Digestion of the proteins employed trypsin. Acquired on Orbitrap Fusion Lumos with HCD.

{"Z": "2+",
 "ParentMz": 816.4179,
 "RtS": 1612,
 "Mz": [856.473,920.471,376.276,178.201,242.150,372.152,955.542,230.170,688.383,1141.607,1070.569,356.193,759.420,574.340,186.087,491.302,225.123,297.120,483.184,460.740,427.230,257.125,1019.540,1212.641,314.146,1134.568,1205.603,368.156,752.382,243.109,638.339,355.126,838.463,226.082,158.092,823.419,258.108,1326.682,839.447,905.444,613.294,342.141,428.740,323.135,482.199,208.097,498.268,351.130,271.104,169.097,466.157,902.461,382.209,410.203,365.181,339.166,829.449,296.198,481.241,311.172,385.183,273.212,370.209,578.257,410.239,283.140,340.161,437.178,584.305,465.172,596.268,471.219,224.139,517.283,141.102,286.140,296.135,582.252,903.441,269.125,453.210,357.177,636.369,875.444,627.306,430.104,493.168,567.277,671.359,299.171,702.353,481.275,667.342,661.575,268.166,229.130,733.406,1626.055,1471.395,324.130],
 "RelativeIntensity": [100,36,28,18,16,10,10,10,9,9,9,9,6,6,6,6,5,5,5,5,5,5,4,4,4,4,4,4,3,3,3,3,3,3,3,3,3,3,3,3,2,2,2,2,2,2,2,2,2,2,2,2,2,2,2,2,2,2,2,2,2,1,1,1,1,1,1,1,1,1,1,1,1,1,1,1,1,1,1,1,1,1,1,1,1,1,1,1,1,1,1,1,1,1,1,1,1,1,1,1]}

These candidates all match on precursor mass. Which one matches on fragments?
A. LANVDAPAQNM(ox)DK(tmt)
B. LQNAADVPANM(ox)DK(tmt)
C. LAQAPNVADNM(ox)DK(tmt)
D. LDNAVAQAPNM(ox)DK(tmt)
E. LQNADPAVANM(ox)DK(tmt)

B, that is, LQNAADVPANM(ox)DK(tmt).

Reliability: 99%
Identified fragments: 224.139 [b2-H2O], 225.123 [b2-NH3], 230.170 [whole tag], 242.150 [b2], 257.125 [int. NAA], 258.108 [int. AAD], 268.166 [int. VPA], 283.140 [int. PAN], 286.140 [int. ADV], 314.146 [int. QNA], 339.166 [b3-NH3], 356.193 [b3], 357.177 [int. AADV], 372.152 [int. NAAD], 376.276 [y1], 382.209 [int. VPAN], 385.183 [int. QNAA], 410.203 [b4-NH3], 427.230 [b4], 428.740 [y6-CH4SO(2+)], 460.740 [y6(2+)], 481.241 [b5-NH3], 491.302 [y2], 498.268 [b5], 574.340 [y3-CH4SO], 596.268 [b6-NH3], 613.294 [b6], 638.339 [y3], 688.383 [y4-CH4SO], 752.382 [y4], 759.420 [y5-CH4SO], 823.419 [y5], 856.473 [y6-CH4SO], 902.461 [y6-H2O], 903.441 [y6-NH3], 920.471 [y6], 955.542 [y7-CH4SO], 1019.540 [y7], 1070.569 [y8-CH4SO], 1134.568 [y8], 1141.607 [y9-CH4SO], 1205.603 [y9], 1212.641 [y10-CH4SO], 1326.682 [y11-CH4SO]